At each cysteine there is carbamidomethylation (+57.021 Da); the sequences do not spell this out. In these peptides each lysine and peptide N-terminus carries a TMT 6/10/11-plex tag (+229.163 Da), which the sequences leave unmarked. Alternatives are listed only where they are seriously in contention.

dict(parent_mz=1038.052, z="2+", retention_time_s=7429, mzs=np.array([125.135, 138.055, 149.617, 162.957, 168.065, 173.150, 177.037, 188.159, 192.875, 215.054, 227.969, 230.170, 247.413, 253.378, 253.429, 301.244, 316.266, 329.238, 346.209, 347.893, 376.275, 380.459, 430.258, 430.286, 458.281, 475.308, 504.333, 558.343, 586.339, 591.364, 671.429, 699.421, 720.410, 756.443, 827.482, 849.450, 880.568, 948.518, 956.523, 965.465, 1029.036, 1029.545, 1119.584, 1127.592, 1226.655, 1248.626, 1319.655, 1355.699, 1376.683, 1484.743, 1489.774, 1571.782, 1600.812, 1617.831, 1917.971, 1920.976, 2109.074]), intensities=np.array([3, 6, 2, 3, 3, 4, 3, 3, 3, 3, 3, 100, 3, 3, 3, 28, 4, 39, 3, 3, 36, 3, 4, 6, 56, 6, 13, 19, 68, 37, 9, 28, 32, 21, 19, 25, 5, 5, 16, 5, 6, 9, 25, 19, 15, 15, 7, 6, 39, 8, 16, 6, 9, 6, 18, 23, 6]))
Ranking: {"VEQLGAEGNVEESQK": "almost certain, 99%"}
Matched intensity: 85%; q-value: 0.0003; Organism: Homo sapiens; Observed mass: 2074.089 Da
What each peak is:
mz,ion
230.170,intact tag
301.244,a1
329.238,b1
376.275,y1
430.286,a2
458.281,b2
504.333,y2
558.343,a3
586.339,b3
591.364,y3
671.429,a4
699.421,b4
720.410,y4
756.443,b5
827.482,b6
849.450,y5
948.518,y6
956.523,b7
1029.545,precursor-NH3²⁺
1119.584,y8
1127.592,b9
1226.655,b10
1248.626,y9
1319.655,y10
1355.699,b11
1376.683,y11
1484.743,b12
1489.774,y12
1571.782,b13
1600.812,y13-NH3
1617.831,y13

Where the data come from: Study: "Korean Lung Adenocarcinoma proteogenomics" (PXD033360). The sample was sourced from Homo sapiens. Recorded for this sample: material: lung tissue; clinical group: never-smoker lung adenocarcinoma without EGFR or ALK alteration; extract: tryptic peptides, high-pH reversed-phase fraction, global proteome; fraction: 18. Enzyme used for proteolysis: trypsin. The peptide ions were fragmented by HCD; the mass spectrometer was Q Exactive.